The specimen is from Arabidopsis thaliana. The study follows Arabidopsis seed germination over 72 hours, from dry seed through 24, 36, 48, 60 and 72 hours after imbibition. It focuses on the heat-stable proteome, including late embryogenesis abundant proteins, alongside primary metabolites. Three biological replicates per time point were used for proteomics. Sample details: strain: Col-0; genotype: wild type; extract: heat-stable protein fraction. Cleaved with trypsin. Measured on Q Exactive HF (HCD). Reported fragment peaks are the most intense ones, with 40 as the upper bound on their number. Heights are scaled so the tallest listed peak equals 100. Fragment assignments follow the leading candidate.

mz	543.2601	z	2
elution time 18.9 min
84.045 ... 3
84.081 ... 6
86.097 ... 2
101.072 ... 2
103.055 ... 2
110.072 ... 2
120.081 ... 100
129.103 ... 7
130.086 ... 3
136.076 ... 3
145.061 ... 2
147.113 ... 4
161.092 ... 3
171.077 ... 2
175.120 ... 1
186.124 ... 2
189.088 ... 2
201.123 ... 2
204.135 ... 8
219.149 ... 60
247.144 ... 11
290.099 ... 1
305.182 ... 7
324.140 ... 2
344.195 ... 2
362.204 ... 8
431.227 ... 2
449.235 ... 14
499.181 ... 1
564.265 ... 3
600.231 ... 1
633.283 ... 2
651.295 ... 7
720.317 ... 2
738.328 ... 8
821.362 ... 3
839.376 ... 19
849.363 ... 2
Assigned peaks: Imm-K-NH3 at 84.081 | Imm-F at 120.081 | y1-H2O at 129.103 | y1-NH3 at 130.086 | int SG at 145.061 | y1 at 147.113 | int TS-CO at 161.092 | int TS-H2O at 171.077 | y2-H2O at 186.124 | int TS at 189.088 | int VT at 201.123 | y2 at 204.135 | a2 at 219.149 | b2 at 247.144 | int SSD at 290.099 | y3 at 305.182 | y4-H2O at 344.195 | y4 at 362.204 | y5-H2O at 431.227 | y5 at 449.235 | y6 at 564.265 | y7-H2O at 633.283 | y7 at 651.295 | y8-H2O at 720.317 | y8 at 738.328 | y9-H2O at 821.362 | y9 at 839.376
First choice: FVTSSDSGTGK
Est. probability: 99%
Formula: C45H72N12O19
Error: +1.8 ppm
Matched intensity: 93%
Backbone bonds with an ion: 9 of 10
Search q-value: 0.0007
Order not fixed by the main ion series: F1-V2